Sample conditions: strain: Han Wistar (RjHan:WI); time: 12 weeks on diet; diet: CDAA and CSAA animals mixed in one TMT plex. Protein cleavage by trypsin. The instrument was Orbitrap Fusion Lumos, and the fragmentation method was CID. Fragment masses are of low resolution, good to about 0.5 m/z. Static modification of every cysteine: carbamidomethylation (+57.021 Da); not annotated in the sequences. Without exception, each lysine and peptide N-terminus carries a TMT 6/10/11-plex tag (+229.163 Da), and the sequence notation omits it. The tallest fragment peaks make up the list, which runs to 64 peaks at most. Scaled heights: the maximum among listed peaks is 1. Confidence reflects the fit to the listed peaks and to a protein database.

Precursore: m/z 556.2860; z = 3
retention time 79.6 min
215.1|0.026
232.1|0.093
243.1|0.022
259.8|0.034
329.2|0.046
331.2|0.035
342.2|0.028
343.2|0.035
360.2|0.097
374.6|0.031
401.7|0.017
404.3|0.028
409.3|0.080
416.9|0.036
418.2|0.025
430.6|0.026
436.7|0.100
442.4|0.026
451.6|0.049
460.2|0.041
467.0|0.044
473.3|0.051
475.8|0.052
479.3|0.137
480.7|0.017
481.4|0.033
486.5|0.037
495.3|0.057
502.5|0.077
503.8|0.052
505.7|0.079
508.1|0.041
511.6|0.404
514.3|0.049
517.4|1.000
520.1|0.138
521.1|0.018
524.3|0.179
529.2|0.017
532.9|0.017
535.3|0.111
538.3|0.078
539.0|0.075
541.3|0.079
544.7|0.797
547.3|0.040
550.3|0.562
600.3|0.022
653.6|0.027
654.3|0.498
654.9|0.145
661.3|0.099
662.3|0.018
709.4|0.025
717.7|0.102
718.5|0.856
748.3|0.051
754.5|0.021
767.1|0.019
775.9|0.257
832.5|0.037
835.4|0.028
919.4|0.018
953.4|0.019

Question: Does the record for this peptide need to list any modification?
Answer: No reportable modification.

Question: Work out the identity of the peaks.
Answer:
y2-NH3	215.1
y2	232.1
y3-H2O	342.2
y3-NH3	343.2
y3	360.2
b5^2	374.6
b2	404.3
b6-H2O^2	409.3
y5^2	416.9
b6^2	418.2
a3	473.3
b7^2	475.8
y7^2	503.8
parent-H2O^3	550.3
b8^2	654.3
b4	661.3
b4 M+1	662.3
b9^2	718.5
b5	748.3
b10^2	775.9
y5	832.5
b6	835.4

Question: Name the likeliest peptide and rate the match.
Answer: SSPCSSDKQNV (99%)

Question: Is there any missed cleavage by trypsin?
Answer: The enzyme failed to cut after K8, giving a count of 1.